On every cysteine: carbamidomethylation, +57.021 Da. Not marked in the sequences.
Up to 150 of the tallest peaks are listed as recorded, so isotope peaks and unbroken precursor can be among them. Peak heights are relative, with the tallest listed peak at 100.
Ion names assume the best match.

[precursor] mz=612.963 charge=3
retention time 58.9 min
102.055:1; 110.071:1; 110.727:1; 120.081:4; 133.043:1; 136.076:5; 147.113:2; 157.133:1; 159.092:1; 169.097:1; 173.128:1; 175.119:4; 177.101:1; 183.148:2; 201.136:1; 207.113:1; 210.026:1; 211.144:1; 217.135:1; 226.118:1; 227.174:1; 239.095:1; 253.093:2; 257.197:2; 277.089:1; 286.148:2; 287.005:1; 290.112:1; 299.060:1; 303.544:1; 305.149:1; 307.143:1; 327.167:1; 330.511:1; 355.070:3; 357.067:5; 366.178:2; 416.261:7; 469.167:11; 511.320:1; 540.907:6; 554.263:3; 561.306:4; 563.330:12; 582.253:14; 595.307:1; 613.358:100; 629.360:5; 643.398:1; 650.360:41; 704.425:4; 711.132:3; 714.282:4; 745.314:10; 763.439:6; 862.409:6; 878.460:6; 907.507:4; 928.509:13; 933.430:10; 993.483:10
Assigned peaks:
- 175.12: y_1
- 416.26: y_3
- 563.33: y_4
- 650.36: y_5
- 763.44: y_6
- 878.46: y_7
- 469.17: b_4
- 582.25: b_5
- 745.31: b_6
- 286.15: y_2-17
- 253.09: int(DH)
- 366.18: int(HDI)
- 110.07: immonium H
- 120.08: immonium F
- 136.08: immonium Y
Candidate peptides: {"TDHDIYVDDISFLQR": "99%"}
Calculated monoisotopic mass: 1835.8690 Da; Matched intensity: 37%; Cleavages seen: 9 of 14; From protein: DNA-directed RNA polymerase subunit beta N-terminal section (rpoB1, Q8HTL6); Protein's organism: Chlamydomonas reinhardtii; Neutral mass: 1835.867 Da

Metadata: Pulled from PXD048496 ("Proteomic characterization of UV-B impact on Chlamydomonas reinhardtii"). Material from Chlamydomonas reinhardtii was analysed. The sample: material: cells, membrane-enriched pellet; treatment: control (UV-B blocked); time: 16 h; medium: High Salt Medium. enzyme=trypsin. Instrument: Q Exactive HF.